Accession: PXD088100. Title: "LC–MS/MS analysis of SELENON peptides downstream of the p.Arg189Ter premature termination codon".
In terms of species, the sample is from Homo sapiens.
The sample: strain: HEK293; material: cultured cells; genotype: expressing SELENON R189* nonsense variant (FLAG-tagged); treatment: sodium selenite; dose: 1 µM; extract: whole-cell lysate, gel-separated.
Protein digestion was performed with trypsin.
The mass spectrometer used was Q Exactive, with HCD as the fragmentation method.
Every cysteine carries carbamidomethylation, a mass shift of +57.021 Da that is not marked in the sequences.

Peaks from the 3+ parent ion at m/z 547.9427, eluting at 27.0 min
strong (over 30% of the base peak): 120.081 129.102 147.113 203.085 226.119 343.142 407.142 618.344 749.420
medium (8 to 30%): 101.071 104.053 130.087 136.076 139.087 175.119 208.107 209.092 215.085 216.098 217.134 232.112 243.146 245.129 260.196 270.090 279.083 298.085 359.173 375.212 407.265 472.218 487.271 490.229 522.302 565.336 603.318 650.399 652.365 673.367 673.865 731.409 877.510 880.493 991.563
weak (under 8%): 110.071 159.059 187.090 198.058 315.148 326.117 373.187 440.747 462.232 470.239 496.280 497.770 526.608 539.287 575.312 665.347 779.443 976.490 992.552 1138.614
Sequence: M[Oxidation]MQPFNKPSGTFIK
ID confidence: low, 55%
Other contenders: MM[Oxidation]QPFNKPSGTFIK [low, 45%]
Localization is not certain.
From protein: DBIRD complex subunit ZNF326 (ZNF326, Q5BKZ1)
Protein's organism: Homo sapiens
Observed mass: 1640.806 Da
Fragment matches for the leading candidate: {"imm. Q": 101.07, "imm. M": 104.05, "imm. F": 120.08, "y1-H2O+": 129.10, "y1-NH3+": 130.09, "y1+": 147.11, "b2-CH4SO+": 215.09, "int(PF-CO)": 217.13, "int(QP)": 226.12, "int(NK)": 243.15, "int(PF)": 245.13, "y2+": 260.20, "b2+": 279.08, "b3-CH4SO+": 343.14, "int(PFN)": 359.17, "int(QPF)": 373.19, "y7++": 375.21, "b3+": 407.14, "y3+": 407.27, "y9-H2O++": 487.27, "int(PSGTF)": 490.23, "y9++": 496.28, "parent-CH4SO+++": 526.61, "y5+": 565.34, "y11++": 618.34, "y6+": 652.37, "y12-H2O++": 673.37, "y12-NH3++": 673.87, "y7-H2O+": 731.41, "y7+": 749.42, "y8+": 877.51, "y9+": 991.56, "y10+": 1138.61}